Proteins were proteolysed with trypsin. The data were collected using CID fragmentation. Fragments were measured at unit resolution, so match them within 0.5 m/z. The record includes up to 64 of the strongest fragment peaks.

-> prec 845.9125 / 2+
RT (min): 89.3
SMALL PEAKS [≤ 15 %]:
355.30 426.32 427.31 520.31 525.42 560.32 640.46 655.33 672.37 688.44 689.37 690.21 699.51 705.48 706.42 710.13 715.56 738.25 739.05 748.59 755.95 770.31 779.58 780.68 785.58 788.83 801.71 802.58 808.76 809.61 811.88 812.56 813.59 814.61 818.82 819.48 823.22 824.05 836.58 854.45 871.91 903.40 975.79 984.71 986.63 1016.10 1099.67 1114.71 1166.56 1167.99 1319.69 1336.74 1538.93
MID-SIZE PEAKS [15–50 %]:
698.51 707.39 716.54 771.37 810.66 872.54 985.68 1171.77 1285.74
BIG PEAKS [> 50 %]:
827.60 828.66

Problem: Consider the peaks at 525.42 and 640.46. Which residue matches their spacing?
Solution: That is a gap of 115.04, so it matches aspartate (D) (residue mass 115.03).

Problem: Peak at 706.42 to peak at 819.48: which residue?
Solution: The interval measures 113.06 and matches leucine or isoleucine (L/I), residue mass 113.08.

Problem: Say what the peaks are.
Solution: 355.30 = y3 +SLK[Label:13C(6)15N(2)], 525.42 = y5 +GI, 640.46 = y6 +D, 771.37 = y7 +M, 872.54 = y8 +T, 985.68 = y9 +L, 1114.71 = y10 +E, 1171.77 = y11 +G, 1285.74 = y12 +N, 707.39 = y13^2 +Q, 520.31 = b4, 706.42 = b6 +GE, 819.48 = b7 +L, 1166.56 = b10 +TMD, 1336.74 = b12 +GI, 854.45 = y8-H2O, 698.51 = y13-H2O^2, 560.32 = b5-NH3, 688.44 = b6-H2O, 689.37 = b6-NH3, 903.40 = b8-NH3, 1319.69 = b12-NH3, 986.63 = y9+i

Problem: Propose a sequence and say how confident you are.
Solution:
  YNQNGELTMDGISLK[Label:13C(6)15N(2)]	high

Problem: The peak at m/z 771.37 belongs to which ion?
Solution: m/z 771.37 is identified as y7, representing the last 7 residues (MDGISLK), charge 1+.

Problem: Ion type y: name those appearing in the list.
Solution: y3, y5, y6, y7, y8, y9, y10, y11, y12 and y13.